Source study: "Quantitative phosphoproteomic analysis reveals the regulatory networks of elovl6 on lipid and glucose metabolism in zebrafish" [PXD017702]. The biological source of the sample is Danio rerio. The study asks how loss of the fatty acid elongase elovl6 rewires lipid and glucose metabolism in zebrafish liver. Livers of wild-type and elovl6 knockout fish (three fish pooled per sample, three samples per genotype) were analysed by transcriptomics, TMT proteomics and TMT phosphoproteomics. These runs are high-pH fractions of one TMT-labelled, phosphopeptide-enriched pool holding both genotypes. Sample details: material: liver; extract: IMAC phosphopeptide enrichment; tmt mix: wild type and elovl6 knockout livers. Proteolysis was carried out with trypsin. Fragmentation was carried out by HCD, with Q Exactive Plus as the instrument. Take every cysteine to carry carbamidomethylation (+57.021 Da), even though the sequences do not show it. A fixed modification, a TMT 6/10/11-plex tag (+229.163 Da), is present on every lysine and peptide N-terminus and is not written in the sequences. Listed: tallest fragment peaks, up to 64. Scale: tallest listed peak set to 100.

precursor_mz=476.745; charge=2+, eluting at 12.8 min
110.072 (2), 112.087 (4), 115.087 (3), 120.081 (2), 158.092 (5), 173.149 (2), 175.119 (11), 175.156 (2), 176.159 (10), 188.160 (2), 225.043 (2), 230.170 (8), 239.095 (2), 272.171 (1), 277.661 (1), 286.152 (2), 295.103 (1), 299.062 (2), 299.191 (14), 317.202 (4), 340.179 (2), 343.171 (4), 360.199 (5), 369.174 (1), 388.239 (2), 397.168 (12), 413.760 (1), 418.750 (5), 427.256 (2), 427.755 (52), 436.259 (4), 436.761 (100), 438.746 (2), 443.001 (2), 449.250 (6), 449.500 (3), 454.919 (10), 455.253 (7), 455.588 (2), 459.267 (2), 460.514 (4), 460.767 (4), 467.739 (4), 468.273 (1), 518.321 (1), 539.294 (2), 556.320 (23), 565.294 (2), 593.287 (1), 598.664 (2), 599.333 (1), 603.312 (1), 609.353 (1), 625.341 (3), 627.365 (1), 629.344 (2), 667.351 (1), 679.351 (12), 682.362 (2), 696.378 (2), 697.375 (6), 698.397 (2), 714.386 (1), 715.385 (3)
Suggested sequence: S[Phospho]PVGGAR (near certain)
Formula: C34[13C]4H67N11[15N]O14P | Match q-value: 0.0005 | Protein match: SH3 and multiple ankyrin repeat domains protein 3 isoform X1 (shank3b, A0AC58J9H9) | Protein positions: 1439-1445 | Observed mass: 951.475 Da
Fragment ions:
* 175.119 = y(1)
* 360.199 = y(4)
* 459.267 = y(5)
* 556.320 = y(6)
* 397.168 = b(1)
* 593.287 = b(3)
* 158.092 = y(1)-17
* 286.152 = y(3)-17
* 343.171 = y(4)-17
* 539.294 = y(6)-17
* 609.353 = b(5)-98
* 369.174 = a(1)
* 565.294 = a(3)
* 427.755 = prec-98^2+
* 467.739 = prec-18^2+
* 112.087 = R-17 immonium
* 230.170 = cleaved tag